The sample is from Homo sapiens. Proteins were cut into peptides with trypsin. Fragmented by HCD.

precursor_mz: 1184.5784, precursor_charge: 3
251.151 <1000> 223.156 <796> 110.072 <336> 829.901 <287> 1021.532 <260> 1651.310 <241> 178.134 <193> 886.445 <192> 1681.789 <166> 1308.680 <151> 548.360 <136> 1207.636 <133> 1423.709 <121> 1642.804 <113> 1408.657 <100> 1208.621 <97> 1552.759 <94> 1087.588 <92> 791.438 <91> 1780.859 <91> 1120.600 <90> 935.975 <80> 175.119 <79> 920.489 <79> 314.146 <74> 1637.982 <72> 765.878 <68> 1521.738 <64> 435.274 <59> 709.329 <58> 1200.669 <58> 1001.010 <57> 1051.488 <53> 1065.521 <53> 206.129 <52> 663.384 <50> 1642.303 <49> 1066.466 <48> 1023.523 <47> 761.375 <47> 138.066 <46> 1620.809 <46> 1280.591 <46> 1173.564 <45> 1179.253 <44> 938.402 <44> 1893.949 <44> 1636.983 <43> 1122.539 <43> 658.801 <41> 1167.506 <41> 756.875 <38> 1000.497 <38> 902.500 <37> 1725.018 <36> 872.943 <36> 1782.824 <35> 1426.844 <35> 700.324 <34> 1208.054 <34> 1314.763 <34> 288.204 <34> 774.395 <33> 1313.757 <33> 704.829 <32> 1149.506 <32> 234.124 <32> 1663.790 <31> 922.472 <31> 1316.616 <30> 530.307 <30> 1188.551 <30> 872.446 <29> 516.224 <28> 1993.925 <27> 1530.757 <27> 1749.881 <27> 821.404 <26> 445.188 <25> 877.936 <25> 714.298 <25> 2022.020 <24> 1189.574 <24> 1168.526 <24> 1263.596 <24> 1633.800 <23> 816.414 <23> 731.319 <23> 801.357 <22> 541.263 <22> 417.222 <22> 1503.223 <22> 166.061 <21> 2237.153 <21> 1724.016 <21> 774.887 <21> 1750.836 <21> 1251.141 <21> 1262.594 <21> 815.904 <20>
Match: HLPSLNEMEHQTLQLVEEDTSVTEQDLFLR
Probability: 99%
PTMs: none | Elemental formula: C153H243N41O54S | Precursor error: -3.3 ppm | Intensity explained: 70% | Backbone bonds with an ion: 22 of 29 | Protein match: N(6)-adenine-specific methyltransferase METTL4 (METTL4, Q8N3J2) | Taxon: Homo sapiens | Neutral mass: 3550.713 Da | Residues the ladder does not order: H1-L2, P3-E9
Marked peaks:
175.119,y1
288.204,y2
435.274,y3
548.360,y4
663.384,y5
791.438,y6
920.489,y7
1021.532,y8
1120.600,y9
1207.636,y10
1308.680,y11
1423.709,y12
1552.759,y13
1681.789,y14
1780.859,y15
1893.949,y16
2022.020,y17
1251.141,y21 2+
1651.310,y28 2+
251.151,b2
1051.488,b9
1188.551,b10
1316.616,b11
658.801,b11 2+
709.329,b12 2+
1530.757,b13
765.878,b13 2+
829.901,b14 2+
886.445,b15 2+
935.975,b16 2+
1000.497,b17 2+
1122.539,b19 2+
1663.790,y14-H2O
1642.303,y28-H2O 2+
1642.804,y28-NH3 2+
417.222,b4-H2O
530.307,b5-H2O
700.324,b12-H2O 2+
756.875,b13-H2O 2+
821.404,b14-NH3 2+
877.936,b15-NH3 2+
1208.054,b21-NH3 2+
223.156,a2
541.263,int. PSLNE
110.072,imm H